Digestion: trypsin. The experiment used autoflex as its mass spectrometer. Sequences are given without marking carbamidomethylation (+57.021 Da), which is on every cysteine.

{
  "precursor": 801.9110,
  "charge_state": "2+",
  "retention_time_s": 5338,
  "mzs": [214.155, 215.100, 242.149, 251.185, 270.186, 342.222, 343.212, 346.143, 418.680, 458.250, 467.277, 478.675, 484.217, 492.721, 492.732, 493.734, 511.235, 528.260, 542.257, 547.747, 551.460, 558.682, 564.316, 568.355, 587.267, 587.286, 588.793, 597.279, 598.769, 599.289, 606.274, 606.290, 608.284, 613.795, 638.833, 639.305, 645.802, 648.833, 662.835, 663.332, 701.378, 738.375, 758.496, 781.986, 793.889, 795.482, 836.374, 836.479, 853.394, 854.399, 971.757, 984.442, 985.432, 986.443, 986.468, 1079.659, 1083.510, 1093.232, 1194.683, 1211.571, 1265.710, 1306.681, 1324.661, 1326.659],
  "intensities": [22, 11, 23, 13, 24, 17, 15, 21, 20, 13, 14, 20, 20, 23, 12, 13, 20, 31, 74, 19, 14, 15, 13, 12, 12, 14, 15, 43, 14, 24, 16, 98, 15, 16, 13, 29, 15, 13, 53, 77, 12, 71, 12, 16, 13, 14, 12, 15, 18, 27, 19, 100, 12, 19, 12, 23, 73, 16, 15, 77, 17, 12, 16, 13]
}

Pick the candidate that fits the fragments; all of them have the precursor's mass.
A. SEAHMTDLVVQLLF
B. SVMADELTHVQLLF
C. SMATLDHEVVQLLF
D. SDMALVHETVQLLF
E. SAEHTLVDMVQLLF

Select E (SAEHTLVDMVQLLF). Matched b and y ions: 8 for A, 8 for B, 8 for C, 8 for D and 11 for E.

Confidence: 99%
Peak assignments: 639.305 b6, 738.375 b7 +V, 853.394 b8 +D, 984.442 b9 +M, 492.721 b9++, 1083.510 b10 +V, 542.257 b10++, 1211.571 b11 +Q, 606.290 b11++, 1324.661 b12 +L, 662.835 b12++, 597.279 b11-H2O++, 214.155 QL-CO internal, 215.100 VD internal, 242.149 QL internal, 346.143 VDM internal, 663.332 b12++ iso1